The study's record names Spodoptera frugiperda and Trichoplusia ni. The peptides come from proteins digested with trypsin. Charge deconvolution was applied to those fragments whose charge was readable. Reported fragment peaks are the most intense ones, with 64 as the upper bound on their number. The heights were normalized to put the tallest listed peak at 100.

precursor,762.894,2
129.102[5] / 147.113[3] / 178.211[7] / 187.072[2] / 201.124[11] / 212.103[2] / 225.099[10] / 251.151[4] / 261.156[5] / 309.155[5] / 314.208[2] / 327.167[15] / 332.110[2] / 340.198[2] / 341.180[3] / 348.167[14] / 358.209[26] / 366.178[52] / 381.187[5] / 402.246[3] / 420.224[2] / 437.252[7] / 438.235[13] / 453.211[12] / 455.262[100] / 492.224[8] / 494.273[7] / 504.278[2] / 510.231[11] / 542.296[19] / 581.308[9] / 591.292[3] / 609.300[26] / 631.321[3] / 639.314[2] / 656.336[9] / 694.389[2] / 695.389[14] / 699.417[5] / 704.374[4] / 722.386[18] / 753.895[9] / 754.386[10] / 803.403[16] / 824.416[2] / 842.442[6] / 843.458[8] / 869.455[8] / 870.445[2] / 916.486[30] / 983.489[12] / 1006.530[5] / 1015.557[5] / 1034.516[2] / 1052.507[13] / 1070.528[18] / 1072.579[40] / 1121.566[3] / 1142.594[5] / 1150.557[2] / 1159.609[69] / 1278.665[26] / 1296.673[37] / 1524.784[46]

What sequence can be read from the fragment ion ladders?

The precursor at m/z 762.894, charge 2+, has a neutral mass of 1523.773 Da.

y ladder, starting at 19.018 for water plus a proton, read from the C-terminus:
y1 147.113: +128.095 = K
y2 261.156: +114.043 = N
y3 358.209: +97.053 = P
y4 455.262: +97.053 = P
y5 542.296: +87.034 = S
y6 656.336: +114.040 = N
y7 803.403: +147.067 = F
y8 916.486: +113.083 = L/I
y9 1015.557: +99.071 = V
y10 1072.579: +57.022 = G
y11 1159.609: +87.030 = S
y12 1296.673: +137.064 = H
What is left from the last y ion to MH+: 228.11 = a gap consistent with D + L/I, or E + V, or M + P

Stepping through the b ions from the N-terminus, beginning from a proton (1.007):
b(n) 366.178: +365.171 = an unassigned stretch
b(n) 453.211: +87.033 = S
b(n) 510.231: +57.020 = G
b(n) 609.300: +99.069 = V
b(n) 722.386: +113.086 = L/I
b(n) 869.455: +147.069 = F
b(n) 983.489: +114.034 = N
b(n) 1070.528: +87.039 = S

Sequence with mass gaps: [228.11 Da]HSGVLFNSPPNK. L = Leu or Ile.

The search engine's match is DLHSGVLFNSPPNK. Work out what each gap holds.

228.11 Da is DL, whose residues add up to 228.111.
Peptide mass: 1523.773 Da (calculated).

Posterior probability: 0.99
Annotated peaks: y1 147.113, y2 261.156, y3 358.209, y4 455.262, y5 542.296, y6 656.336, y7 803.403, y8 916.486, y9 1015.557, y10 1072.579, y11 1159.609, y12 1296.673, b3 366.178, b4 453.211, b5 510.231, b6 609.300, b7 722.386, b8 869.455, b9 983.489, b10 1070.528, y1-H2O 129.102, y3-H2O 340.198, y3-NH3 341.180, y4-H2O 437.252, y4-NH3 438.235, y6-NH3 639.314, y11-NH3 1142.594, y12-H2O 1278.665, b3-H2O 348.167, b5-H2O 492.224, b6-H2O 591.292, b7-H2O 704.374, b10-H2O 1052.507, b11-NH3 1150.557, a2 201.124, a6 581.308, a7 694.389, prec-H2O²⁺ 753.895, prec-NH3²⁺ 754.386, prec 1524.784, internal PN 212.103, internal HS 225.099, internal LH 251.151, internal PPN 309.155, internal HSGV 381.187